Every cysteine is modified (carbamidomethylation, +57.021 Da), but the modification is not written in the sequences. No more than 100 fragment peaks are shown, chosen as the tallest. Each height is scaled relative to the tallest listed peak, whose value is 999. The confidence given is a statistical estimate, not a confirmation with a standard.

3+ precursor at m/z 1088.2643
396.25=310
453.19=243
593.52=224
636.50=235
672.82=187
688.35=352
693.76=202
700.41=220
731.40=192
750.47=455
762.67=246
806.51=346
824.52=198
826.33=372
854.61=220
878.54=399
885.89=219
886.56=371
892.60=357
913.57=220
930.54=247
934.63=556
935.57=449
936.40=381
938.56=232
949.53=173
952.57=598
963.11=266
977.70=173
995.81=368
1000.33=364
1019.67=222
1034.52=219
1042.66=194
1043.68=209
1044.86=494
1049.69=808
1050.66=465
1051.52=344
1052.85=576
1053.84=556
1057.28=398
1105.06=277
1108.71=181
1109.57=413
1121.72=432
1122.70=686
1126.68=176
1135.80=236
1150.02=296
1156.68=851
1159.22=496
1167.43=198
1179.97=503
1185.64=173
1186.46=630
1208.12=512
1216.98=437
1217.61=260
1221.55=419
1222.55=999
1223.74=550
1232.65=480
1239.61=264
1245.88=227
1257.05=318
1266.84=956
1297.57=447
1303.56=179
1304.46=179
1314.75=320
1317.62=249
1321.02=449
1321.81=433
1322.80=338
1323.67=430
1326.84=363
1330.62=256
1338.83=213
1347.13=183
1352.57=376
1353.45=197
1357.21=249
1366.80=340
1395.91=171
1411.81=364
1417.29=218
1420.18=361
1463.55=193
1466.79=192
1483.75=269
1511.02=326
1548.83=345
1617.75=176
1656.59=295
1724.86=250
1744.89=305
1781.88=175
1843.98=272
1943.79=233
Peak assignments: 892.60: y8; 1156.68: y10 +YT; 1843.98: y16; 1052.85: y18++ +FI; 1109.57: y19++ +L; 1326.84: y23++; 826.33: b8; 1548.83: b14; 1135.80: b20++; 1186.46: b21++ +T; 1357.21: b25++; 1463.55: b27++ +VL; 913.57: y16-H2O++; 1043.68: y18-H2O++; 593.52: b6-H2O; 1126.68: b20-H2O++
Candidate sequences:
1) VVLVSLQSGYLFIQ(deam)TDKTIYTPGSTVLYR | 0.40

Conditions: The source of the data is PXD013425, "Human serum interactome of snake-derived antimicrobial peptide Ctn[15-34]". The sample analysed here came from Homo sapiens. Enzyme used for proteolysis: trypsin. MS/MS on LTQ Orbitrap Velos, fragmentation by CID. The fragment scans are low resolution (about ±0.5 m/z).